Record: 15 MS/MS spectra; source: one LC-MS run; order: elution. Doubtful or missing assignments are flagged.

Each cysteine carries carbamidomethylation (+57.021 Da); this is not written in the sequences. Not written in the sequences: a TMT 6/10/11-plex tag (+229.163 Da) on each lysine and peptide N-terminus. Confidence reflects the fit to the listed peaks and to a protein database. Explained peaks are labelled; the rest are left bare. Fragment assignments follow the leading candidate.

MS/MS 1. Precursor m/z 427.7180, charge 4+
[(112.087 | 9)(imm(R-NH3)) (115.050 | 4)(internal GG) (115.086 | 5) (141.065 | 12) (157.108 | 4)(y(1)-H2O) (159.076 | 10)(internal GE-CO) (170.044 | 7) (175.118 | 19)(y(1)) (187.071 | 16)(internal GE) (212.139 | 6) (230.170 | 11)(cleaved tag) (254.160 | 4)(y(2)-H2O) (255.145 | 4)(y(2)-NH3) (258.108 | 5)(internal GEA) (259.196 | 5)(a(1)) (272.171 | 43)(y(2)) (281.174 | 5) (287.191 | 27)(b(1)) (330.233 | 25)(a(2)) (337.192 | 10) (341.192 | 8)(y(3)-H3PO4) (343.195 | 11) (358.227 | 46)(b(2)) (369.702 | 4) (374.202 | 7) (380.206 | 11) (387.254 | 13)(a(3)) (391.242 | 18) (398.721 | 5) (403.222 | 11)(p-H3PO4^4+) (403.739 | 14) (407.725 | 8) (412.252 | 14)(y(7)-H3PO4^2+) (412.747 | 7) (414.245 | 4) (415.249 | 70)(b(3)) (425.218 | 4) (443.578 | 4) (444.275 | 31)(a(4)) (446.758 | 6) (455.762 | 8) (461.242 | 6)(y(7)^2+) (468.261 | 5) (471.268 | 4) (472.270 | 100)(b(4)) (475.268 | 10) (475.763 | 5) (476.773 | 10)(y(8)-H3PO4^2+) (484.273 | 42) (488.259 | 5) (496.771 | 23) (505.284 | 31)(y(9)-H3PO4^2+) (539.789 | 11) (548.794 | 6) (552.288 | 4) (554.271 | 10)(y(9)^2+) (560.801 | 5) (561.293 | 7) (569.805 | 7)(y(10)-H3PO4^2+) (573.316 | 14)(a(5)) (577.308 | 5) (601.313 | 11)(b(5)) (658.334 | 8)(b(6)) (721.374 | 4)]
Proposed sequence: GAGGEGEAVRRS[Phospho]PR (99%)
Formula: C63[13C]4H116N24[15N]O25P
Calculated monoisotopic mass: 1706.8416 Da
From protein: Uncharacterized protein (CHLRE_16g656200v5, A0A2K3CT72)
Protein's organism: Chlamydomonas reinhardtii

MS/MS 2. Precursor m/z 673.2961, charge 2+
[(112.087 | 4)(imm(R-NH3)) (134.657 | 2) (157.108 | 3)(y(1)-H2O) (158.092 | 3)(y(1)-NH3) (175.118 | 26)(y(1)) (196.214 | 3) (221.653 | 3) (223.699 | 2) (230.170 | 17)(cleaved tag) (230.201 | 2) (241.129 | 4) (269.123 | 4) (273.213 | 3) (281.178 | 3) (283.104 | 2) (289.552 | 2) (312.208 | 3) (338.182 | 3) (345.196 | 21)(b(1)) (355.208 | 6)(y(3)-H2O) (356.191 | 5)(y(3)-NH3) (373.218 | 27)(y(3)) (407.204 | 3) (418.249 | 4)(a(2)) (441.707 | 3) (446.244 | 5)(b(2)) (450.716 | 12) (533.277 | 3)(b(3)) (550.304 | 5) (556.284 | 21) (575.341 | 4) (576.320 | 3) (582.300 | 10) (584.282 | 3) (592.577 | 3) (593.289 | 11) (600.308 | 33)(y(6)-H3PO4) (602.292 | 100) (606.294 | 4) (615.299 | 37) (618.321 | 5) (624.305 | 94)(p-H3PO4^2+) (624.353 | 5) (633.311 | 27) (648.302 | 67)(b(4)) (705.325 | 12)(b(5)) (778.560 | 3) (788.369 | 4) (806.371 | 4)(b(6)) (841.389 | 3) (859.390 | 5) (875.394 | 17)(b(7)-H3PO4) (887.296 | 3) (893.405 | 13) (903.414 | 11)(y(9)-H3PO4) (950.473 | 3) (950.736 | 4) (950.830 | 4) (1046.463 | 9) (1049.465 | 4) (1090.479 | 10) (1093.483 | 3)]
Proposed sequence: DTSDGTS[Phospho]PTR (98%)
Formula: C47[13C]4H86N14[15N]O25P
Calculated monoisotopic mass: 1344.5761 Da
From protein: Uncharacterized protein (CHLRE_02g095149v5, A0A2K3E1X6)
Protein's organism: Chlamydomonas reinhardtii

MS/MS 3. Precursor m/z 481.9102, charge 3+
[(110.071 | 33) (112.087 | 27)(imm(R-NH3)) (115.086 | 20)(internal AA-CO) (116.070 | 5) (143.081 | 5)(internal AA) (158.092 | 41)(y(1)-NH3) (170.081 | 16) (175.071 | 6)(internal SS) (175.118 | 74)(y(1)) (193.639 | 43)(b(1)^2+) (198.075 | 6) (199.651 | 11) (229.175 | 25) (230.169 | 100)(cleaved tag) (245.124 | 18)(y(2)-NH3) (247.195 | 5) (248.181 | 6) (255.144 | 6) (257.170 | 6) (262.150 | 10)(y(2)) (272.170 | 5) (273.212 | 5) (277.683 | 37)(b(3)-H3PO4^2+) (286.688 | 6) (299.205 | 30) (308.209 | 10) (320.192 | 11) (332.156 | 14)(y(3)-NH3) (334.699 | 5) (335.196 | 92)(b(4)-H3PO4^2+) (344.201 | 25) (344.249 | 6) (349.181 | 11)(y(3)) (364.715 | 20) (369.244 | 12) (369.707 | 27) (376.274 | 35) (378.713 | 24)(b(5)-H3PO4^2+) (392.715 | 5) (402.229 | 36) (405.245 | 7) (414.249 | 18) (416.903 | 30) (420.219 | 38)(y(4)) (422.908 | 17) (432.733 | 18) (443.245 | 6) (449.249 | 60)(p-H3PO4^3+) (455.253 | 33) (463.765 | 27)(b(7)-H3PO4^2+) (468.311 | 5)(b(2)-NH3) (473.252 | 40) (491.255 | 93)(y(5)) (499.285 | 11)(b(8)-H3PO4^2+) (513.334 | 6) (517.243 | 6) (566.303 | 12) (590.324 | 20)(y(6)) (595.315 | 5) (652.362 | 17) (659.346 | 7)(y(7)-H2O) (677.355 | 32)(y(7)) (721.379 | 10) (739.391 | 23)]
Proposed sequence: RVS[Phospho]DSVAASSR (95%)
Formula: C52[13C]4H100N18[15N]O23P
Calculated monoisotopic mass: 1442.7082 Da
From protein: Uncharacterized protein (CHLRE_16g669050v5, A0A2K3CUC4)
Protein's organism: Chlamydomonas reinhardtii

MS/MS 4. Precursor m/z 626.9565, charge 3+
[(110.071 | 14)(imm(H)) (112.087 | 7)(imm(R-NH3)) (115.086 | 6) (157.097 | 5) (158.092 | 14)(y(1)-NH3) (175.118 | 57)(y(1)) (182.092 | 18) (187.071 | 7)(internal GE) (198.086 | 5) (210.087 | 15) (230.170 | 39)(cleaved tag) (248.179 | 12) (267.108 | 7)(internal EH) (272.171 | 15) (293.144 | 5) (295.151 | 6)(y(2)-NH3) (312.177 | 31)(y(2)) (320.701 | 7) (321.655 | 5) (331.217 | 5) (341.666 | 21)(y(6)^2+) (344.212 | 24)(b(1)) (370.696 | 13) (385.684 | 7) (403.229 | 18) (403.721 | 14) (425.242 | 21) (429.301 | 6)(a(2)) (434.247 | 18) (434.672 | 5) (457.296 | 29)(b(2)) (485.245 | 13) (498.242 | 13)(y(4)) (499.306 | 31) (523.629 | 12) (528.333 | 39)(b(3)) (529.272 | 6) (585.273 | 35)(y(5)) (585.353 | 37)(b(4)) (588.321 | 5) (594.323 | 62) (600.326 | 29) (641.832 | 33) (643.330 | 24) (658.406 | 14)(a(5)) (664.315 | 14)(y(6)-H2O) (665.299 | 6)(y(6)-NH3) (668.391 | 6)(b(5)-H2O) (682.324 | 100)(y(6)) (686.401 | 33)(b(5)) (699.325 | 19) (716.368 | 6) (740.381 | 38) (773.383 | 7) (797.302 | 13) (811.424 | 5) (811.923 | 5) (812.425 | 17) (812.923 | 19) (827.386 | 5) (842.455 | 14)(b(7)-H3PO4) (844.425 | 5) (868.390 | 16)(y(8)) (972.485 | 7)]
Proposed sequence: NLAGTSS[Phospho]AGEPSGEHR (60%); else NLAGTS[Phospho]SAGEPSGEHR (40%)
Too few site-determining ions to place the modification firmly.
From protein: Protein kinase domain-containing protein (CHLRE_19g750647v5, A0A2K3CND9)
Protein's organism: Chlamydomonas reinhardtii

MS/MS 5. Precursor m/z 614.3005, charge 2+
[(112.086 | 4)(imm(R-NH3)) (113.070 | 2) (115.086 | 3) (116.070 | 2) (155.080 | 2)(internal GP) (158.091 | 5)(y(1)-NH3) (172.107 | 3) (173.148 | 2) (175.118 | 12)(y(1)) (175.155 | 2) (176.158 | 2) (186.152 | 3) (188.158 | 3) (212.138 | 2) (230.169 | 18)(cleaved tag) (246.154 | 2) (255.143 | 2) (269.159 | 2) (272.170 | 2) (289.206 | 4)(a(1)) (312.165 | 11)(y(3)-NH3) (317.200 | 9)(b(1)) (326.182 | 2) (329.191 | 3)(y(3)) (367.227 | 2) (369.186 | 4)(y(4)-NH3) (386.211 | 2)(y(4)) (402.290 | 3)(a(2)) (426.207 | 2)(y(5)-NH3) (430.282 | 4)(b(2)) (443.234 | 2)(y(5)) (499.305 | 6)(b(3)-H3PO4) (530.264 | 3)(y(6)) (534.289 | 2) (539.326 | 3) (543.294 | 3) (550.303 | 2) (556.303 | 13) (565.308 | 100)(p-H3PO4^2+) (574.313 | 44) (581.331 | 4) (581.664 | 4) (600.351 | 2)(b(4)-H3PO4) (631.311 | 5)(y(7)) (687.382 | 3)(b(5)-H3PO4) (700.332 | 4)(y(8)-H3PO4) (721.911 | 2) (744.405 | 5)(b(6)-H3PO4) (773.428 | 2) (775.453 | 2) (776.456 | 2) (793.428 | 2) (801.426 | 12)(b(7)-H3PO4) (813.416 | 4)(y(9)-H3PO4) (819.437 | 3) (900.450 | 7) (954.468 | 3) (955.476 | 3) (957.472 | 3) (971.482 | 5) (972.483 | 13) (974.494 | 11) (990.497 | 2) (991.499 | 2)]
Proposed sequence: SIS[Phospho]TSGGPGR (99%)
Formula: C44[13C]4H84N14[15N]O20P
Calculated monoisotopic mass: 1226.5859 Da
From protein: Cyclic nucleotide-binding domain-containing protein (CHLRE_08g367950v5, A0A2K3DH11)
Protein's organism: Chlamydomonas reinhardtii

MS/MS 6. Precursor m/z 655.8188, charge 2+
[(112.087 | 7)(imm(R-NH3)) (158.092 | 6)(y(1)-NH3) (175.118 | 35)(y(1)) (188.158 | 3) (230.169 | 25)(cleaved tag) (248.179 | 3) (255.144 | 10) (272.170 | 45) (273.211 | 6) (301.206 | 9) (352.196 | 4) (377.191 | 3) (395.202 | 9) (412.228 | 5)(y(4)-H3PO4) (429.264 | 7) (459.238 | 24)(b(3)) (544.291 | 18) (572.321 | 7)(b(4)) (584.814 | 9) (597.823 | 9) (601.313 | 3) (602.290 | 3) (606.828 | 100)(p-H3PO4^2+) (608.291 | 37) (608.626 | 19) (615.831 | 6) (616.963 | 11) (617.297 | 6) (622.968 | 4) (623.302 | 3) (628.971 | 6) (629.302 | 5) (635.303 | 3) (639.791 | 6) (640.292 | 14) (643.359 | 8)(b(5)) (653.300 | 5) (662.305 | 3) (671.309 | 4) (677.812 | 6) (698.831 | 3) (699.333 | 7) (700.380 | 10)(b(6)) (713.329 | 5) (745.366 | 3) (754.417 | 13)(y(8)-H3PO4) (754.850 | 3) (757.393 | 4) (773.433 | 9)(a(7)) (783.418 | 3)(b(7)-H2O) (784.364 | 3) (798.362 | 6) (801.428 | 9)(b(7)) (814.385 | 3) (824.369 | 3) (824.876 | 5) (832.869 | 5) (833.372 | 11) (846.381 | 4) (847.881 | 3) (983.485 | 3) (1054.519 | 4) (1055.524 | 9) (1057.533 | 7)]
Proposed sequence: GGDLAGTPAS[Phospho]R (90%); else GGDLAGT[Phospho]PASR (10%)
Too few site-determining ions to place the modification firmly.
Formula: C48[13C]4H89N15[15N]O21P
Calculated monoisotopic mass: 1309.6230 Da
From protein: Uncharacterized protein (CHLRE_03g151150v5, A0A2K3DVQ4)
Protein's organism: Chlamydomonas reinhardtii

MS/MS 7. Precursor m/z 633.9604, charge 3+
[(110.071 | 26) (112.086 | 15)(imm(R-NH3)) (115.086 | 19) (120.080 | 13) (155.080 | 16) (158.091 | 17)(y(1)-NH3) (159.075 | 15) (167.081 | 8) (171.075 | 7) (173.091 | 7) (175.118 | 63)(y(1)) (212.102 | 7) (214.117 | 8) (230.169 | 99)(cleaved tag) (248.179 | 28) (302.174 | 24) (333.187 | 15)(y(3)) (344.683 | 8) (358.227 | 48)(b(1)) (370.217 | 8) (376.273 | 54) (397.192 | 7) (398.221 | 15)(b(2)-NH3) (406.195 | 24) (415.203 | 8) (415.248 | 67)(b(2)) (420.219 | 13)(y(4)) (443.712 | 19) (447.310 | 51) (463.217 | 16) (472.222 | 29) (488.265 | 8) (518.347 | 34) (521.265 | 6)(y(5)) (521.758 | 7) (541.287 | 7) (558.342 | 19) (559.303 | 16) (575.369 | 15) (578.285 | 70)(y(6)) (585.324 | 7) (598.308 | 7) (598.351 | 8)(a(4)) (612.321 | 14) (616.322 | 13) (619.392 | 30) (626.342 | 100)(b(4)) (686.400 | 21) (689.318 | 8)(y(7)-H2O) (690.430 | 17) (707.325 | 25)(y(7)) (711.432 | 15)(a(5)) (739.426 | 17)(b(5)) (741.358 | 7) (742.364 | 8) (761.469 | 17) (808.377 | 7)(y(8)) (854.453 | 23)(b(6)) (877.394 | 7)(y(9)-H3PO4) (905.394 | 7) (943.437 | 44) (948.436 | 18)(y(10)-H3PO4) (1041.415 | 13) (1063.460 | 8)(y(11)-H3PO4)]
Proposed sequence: QGPNLDAS[Phospho]TEGTSSAR (90%); else QGPNLDAST[Phospho]EGTSSAR (5%)
Too few site-determining ions to place the modification firmly.
Formula: C70[13C]4H124N22[15N]O33P
Calculated monoisotopic mass: 1898.8574 Da
From protein: Ion transport domain-containing protein (CHLRE_07g330400v5, A0A2K3DJW6)
Protein's organism: Chlamydomonas reinhardtii

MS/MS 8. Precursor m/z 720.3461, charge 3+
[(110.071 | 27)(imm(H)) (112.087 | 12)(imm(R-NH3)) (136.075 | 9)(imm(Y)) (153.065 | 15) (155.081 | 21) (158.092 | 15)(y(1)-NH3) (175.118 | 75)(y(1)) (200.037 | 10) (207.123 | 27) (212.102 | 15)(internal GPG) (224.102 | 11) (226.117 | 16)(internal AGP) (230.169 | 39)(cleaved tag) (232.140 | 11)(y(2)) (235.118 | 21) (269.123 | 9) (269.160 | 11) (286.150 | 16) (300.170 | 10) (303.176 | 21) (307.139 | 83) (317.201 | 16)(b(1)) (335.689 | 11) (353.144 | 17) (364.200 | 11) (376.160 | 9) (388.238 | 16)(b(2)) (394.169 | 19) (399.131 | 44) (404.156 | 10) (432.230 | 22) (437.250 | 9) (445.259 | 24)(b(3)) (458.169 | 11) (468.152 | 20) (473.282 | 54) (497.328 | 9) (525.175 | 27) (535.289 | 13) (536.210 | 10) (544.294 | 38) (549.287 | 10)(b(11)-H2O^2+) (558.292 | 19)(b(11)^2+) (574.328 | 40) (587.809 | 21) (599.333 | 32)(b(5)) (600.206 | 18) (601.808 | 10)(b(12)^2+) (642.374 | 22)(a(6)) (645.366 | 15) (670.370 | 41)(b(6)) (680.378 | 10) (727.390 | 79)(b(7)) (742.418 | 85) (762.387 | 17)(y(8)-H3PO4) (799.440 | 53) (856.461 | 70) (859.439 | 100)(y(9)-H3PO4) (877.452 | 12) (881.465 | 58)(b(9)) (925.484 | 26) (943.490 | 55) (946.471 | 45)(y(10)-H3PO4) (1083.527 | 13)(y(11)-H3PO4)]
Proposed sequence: SAGPGAGPGPHSPGAAS[Phospho]VYGR (95%)
Formula: C87[13C]4H141N27[15N]O31P
Calculated monoisotopic mass: 2158.0160 Da
From protein: Uncharacterized protein (CHLRE_12g497200v5, A8JGM3)
Protein's organism: Chlamydomonas reinhardtii

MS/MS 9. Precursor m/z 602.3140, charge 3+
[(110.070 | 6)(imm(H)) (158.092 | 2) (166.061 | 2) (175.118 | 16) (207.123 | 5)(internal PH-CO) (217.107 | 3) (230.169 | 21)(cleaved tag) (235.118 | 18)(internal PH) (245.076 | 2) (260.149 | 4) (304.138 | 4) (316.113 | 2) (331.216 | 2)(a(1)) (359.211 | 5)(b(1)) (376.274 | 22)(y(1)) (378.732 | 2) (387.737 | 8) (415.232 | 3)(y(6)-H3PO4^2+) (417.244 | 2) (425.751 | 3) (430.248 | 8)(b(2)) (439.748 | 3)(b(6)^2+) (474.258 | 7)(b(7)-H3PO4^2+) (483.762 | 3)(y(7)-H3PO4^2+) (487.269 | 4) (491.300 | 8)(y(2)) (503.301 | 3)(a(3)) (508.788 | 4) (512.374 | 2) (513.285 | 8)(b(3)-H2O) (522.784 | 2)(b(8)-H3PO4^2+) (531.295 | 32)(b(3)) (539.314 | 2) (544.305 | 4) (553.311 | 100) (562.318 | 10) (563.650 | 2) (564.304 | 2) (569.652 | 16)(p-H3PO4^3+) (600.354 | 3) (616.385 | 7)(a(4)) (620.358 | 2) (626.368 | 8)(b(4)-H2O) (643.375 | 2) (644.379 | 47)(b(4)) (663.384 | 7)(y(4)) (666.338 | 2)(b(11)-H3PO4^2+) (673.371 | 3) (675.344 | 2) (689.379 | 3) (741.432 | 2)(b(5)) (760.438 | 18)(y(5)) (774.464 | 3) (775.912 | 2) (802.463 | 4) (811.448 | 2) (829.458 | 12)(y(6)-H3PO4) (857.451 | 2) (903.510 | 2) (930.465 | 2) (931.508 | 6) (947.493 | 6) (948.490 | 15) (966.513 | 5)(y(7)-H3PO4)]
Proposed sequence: EATLPHS[Phospho]PTADK (99%)
Formula: C70[13C]8H128N17[15N]2O27P
Calculated monoisotopic mass: 1803.9174 Da
From protein: PAS domain-containing protein (CHLRE_17g708000v5, A0A2K3CPE2)
Protein's organism: Chlamydomonas reinhardtii

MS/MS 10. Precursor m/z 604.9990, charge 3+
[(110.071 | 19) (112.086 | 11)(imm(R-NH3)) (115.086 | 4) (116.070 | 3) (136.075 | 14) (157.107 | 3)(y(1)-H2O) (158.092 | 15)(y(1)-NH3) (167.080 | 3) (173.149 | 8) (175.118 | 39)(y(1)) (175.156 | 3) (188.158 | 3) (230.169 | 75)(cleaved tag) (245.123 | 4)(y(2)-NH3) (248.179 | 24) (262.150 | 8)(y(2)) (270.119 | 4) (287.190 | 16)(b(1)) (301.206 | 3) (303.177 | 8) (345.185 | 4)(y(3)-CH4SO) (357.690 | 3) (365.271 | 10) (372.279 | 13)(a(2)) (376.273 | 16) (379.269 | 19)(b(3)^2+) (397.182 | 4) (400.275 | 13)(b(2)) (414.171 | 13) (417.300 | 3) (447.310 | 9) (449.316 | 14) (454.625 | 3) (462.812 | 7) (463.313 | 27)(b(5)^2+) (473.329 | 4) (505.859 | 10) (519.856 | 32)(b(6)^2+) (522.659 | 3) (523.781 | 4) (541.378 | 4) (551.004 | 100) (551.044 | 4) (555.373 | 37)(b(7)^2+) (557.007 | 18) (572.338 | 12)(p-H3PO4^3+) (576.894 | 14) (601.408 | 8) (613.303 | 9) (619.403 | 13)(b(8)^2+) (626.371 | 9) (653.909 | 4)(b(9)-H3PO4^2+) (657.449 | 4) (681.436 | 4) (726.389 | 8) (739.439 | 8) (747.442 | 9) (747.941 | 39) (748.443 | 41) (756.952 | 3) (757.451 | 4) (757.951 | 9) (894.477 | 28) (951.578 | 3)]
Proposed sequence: GIKPALAQS[Phospho]M[Oxidation]SR (99%)
Formula: C69[13C]8H136N19[15N]2O24PS
Calculated monoisotopic mass: 1811.9735 Da
From protein: Magnesium transporter MgtE intracellular domain-containing protein (CHLRE_07g337582v5, A0A2K3DKC8)
Protein's organism: Chlamydomonas reinhardtii

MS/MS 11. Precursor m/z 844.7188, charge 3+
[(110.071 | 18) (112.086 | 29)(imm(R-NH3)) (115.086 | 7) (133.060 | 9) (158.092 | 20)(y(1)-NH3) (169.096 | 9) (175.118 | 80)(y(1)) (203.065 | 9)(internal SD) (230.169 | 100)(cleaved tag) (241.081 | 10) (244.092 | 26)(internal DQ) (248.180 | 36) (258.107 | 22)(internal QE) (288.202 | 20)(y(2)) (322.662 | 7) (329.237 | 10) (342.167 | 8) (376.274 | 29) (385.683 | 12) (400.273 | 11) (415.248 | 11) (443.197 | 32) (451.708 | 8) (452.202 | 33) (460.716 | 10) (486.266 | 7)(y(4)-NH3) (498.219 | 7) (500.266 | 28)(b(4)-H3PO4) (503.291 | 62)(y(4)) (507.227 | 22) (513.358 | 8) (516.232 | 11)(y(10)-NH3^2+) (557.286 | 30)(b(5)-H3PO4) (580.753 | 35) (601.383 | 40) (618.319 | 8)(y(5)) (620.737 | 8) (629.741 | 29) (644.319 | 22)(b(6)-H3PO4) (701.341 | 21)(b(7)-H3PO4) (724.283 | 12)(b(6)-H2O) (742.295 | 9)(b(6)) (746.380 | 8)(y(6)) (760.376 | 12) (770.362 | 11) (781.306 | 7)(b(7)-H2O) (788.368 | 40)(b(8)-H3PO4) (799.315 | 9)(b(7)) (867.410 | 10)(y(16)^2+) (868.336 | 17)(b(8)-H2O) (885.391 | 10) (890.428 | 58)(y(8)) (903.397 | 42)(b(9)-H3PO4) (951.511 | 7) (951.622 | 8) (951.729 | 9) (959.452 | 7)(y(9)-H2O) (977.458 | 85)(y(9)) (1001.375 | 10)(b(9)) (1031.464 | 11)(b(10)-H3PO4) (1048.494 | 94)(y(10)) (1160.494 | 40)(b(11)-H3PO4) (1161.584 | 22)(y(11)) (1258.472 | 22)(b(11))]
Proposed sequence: GSGS[Phospho]GSGSDQELLASGSQDNTIR (70%); else GS[Phospho]GSGSGSDQELLASGSQDNTIR (30%)
Too few site-determining ions to place the modification firmly.
From protein: Nephrocystin 3-like N-terminal domain-containing protein (CHLRE_04g222000v5, A0A2K3DUD7)
Protein's organism: Chlamydomonas reinhardtii

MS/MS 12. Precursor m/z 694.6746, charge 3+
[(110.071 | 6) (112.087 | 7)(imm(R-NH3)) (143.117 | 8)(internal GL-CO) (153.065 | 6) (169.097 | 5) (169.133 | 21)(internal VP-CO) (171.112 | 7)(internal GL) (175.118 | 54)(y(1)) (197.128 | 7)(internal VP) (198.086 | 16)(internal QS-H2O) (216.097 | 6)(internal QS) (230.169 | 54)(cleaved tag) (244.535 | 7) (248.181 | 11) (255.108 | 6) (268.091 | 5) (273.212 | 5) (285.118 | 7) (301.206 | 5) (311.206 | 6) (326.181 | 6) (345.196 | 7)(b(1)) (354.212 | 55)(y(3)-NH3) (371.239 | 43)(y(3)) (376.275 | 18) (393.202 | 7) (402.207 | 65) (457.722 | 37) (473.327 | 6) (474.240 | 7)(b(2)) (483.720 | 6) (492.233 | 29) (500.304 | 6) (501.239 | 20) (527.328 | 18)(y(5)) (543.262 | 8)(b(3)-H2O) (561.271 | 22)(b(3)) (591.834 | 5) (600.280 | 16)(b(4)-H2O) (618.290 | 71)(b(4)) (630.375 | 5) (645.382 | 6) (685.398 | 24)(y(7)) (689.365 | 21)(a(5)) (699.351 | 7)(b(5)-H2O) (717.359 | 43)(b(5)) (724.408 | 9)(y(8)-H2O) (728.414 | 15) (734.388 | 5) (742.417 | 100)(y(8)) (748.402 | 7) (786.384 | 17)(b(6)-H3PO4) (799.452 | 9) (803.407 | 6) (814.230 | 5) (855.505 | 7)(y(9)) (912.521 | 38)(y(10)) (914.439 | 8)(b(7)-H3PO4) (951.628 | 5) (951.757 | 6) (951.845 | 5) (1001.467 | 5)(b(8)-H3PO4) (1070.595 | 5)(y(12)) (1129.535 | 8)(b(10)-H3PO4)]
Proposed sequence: DESGVS[Phospho]QSAGLGGTGVPVR (98%)
Formula: C80[13C]4H142N24[15N]O34P
Calculated monoisotopic mass: 2080.9993 Da
From protein: EF-hand domain-containing protein (CHLRE_02g141700v5, A0A2K3E450)
Protein's organism: Chlamydomonas reinhardtii

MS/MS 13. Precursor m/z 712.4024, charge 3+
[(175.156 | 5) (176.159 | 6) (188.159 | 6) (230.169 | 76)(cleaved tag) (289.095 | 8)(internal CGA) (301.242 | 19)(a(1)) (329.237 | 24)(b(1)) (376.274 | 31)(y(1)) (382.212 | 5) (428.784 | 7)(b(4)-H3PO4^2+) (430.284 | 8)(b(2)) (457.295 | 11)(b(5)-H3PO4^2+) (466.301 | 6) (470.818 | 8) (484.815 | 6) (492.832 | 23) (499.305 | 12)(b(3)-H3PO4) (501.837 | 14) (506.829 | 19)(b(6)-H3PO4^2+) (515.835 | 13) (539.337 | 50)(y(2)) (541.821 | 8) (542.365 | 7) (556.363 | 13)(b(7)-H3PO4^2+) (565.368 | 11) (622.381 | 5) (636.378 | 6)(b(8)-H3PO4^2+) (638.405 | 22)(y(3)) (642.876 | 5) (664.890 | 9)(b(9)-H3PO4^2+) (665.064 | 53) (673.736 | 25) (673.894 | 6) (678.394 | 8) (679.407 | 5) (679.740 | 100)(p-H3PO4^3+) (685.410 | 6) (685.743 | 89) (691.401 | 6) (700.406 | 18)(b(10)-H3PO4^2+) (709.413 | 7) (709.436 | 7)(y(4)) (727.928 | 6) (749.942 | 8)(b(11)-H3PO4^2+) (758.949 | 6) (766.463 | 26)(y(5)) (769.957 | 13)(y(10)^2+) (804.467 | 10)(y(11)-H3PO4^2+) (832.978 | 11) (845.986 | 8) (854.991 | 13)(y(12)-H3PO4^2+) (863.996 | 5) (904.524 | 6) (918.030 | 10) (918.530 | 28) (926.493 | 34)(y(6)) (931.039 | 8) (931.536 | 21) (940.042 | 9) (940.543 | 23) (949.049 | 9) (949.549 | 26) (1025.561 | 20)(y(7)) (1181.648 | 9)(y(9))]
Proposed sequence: VTS[Phospho]KGVVCGAVYK (99%)
Formula: C84[13C]12H163N19[15N]3O27PS
Calculated monoisotopic mass: 2134.1830 Da
From protein: Uncharacterized protein (CHLRE_16g680700v5, A8J3W1)
Protein's organism: Chlamydomonas reinhardtii

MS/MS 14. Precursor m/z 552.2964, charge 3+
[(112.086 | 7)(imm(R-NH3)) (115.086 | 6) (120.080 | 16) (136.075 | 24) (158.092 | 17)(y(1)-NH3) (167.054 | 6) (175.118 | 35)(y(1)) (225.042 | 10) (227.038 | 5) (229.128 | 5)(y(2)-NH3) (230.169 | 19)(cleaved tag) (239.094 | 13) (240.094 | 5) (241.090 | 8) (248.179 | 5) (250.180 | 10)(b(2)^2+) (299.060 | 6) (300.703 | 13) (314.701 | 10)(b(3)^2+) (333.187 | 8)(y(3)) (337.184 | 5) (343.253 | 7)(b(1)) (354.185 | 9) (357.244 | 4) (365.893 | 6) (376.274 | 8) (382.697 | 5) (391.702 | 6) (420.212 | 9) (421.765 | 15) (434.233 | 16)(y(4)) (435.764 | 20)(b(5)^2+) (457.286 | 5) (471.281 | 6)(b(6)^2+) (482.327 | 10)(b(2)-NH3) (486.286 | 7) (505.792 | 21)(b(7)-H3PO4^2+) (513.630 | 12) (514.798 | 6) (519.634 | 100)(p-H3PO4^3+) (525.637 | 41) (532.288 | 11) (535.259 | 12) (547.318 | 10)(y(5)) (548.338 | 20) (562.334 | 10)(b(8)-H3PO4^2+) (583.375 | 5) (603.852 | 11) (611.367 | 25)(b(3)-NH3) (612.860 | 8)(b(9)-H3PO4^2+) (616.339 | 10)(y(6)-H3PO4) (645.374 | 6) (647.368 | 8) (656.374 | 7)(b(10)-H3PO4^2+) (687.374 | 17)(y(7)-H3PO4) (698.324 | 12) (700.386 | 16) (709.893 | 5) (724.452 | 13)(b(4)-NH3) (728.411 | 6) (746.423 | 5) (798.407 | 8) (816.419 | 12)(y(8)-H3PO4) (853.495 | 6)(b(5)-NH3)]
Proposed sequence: IRELEAS[Phospho]LTSAR (99%)
Formula: C64[13C]4H121N19[15N]O25P
Calculated monoisotopic mass: 1653.8654 Da
From protein: Tektin (CHLREDRAFT_24358, A8J8F6)
Protein's organism: Chlamydomonas reinhardtii

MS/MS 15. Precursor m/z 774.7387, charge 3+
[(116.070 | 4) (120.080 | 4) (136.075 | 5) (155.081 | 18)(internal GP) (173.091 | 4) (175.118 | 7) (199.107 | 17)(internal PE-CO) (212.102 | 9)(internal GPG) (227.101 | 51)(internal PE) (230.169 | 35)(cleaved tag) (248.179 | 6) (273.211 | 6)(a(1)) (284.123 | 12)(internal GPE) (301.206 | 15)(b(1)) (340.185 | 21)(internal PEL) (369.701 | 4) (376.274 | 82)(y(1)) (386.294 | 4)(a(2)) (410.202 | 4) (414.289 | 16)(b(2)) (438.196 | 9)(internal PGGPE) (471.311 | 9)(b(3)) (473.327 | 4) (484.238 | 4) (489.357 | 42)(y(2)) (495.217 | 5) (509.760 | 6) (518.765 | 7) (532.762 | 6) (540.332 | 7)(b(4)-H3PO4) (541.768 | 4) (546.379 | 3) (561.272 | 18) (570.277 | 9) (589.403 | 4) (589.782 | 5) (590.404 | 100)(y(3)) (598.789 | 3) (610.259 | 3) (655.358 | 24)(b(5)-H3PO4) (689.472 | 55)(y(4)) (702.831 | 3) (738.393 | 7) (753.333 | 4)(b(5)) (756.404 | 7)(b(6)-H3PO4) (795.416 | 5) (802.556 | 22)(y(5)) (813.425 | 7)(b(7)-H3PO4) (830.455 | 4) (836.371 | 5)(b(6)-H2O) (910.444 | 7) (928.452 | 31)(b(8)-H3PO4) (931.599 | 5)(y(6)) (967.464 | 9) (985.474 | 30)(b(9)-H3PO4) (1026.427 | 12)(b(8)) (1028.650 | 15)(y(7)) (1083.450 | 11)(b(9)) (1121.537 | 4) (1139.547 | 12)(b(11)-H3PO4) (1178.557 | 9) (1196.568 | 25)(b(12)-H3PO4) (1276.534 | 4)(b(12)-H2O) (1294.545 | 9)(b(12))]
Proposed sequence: ALGS[Phospho]DTGDGPGGPELVTIK (99%)
Formula: C92[13C]8H167N22[15N]2O36P
Calculated monoisotopic mass: 2321.1922 Da
From protein: Cilia- and flagella-associated protein 43 (CHLRE_16g691440v5, A0A2K3CWA0)
Protein's organism: Chlamydomonas reinhardtii

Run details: Species: Chlamydomonas reinhardtii. Conditions of this sample: method: TMT 6-plex, Q Exactive Plus. Digestion was done with trypsin. Note that fragmentation was by HCD.